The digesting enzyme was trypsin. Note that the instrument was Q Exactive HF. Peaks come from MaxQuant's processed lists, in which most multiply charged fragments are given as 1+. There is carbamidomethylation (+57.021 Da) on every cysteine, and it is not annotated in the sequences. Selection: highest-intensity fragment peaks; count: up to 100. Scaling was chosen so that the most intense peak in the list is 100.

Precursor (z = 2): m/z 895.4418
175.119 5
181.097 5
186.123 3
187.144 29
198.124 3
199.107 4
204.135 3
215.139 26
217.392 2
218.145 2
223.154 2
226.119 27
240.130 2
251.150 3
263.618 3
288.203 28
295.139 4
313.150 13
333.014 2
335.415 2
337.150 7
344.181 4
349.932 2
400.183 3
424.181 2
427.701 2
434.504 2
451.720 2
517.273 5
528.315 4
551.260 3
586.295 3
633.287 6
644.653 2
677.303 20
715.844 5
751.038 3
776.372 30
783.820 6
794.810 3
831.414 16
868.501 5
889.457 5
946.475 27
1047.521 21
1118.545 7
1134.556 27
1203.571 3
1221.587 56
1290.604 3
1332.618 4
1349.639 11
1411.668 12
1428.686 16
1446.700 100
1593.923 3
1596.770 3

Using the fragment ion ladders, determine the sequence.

The precursor ion (m/z 895.4418, charge 2+) has a neutral mass of 1788.869 Da.

For the y series, read from the C-terminus and start from water plus a proton (19.018):
y1 175.119: +156.101 = R
y2 288.203: +113.084 = L/I
y4 517.273: +229.070 = a gap that fits D + N (order open)
y5 677.303: +160.030 = C(+57.02)
y6 776.372: +99.069 = V
y7 889.457: +113.085 = L/I
y8 946.475: +57.018 = G
y9 1047.521: +101.046 = T
y10 1134.556: +87.035 = S
y11 1221.587: +87.031 = S
y12 1349.639: +128.052 = Q
y13 1446.700: +97.061 = P
Delta mass, final y ion to intact peptide (MH+): 343.18 = a stretch of undetermined residues

b-ion ladder, read starting at the N-terminus, from a single proton (1.007):
b2 215.139: +214.132 = a gap that fits L/I + T (order open)
b3 344.181: +129.042 = E

The steps fix <214.132>EPQSSTGLVC<229.070>LR, where a mass stands for residues that they leave open. L = Leu or Ile.

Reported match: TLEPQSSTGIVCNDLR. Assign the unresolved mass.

- TL: calculated 214.132, observed 214.132
- ND: calculated 229.070, observed 229.070
Peptide mass: 1788.868 Da (calculated).

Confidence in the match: high
Identified fragments:
175.119: y1
187.144: a2
198.124: internal-PQ-CO
215.139: b2
226.119: internal-PQ
288.203: y2
295.139: internal-PQS-H2O
313.150: internal-PQS
344.181: b3
400.183: internal-PQSS
517.273: y4
677.303: y5
776.372: y6
889.457: y7
946.475: y8
1047.521: y9
1134.556: y10
1203.571: y11-H2O
1221.587: y11
1332.618: y12-NH3
1349.639: y12
1428.686: y13-H2O
1446.700: y13